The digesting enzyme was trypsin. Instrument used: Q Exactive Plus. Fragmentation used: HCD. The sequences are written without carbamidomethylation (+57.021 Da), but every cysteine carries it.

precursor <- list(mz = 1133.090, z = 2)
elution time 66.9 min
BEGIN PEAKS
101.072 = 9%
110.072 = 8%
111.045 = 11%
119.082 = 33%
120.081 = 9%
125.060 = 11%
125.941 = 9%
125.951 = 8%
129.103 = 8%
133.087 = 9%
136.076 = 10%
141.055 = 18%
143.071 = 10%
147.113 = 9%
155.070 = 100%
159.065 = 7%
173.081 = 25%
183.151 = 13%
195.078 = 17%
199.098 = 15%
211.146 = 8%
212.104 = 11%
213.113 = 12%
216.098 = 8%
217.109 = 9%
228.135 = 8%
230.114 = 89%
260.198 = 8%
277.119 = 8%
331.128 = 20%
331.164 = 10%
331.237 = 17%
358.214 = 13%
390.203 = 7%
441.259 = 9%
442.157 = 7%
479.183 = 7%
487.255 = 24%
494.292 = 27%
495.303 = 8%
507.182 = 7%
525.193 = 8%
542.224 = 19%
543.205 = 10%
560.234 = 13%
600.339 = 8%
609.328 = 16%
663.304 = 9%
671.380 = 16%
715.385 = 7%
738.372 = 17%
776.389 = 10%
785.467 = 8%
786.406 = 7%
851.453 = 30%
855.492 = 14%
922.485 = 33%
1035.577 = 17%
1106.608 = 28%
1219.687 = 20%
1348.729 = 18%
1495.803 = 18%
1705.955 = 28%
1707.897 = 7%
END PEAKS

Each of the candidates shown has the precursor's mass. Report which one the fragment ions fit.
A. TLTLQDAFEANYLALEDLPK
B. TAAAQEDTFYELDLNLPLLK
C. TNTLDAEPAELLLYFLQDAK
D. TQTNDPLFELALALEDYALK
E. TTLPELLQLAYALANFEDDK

D - TQTNDPLFELALALEDYALK.

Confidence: secure, 99%
Ions assigned: 147.113 is y1, 260.198 is y2, 331.237 is y3, 494.292 is y4, 609.328 is y5, 738.372 is y6, 851.453 is y7, 922.485 is y8, 1035.577 is y9, 1106.608 is y10, 1219.687 is y11, 1348.729 is y12, 1495.803 is y13, 1705.955 is y15, 230.114 is b2, 331.164 is b3, 560.234 is b5, 129.103 is y1-H2O, 212.104 is b2-H2O, 542.224 is b5-H2O, 543.205 is b5-NH3, 183.151 is int PL-CO, 211.146 is int PL, 216.098 is int TN, 277.119 is int FE, 331.128 is int TND, 358.214 is int PLF, 390.203 is int LFE, 487.255 is int PLFE, 600.339 is int PLFEL, 671.380 is int PLFELA, 101.072 is immonium Q, 120.081 is immonium F, 136.076 is immonium Y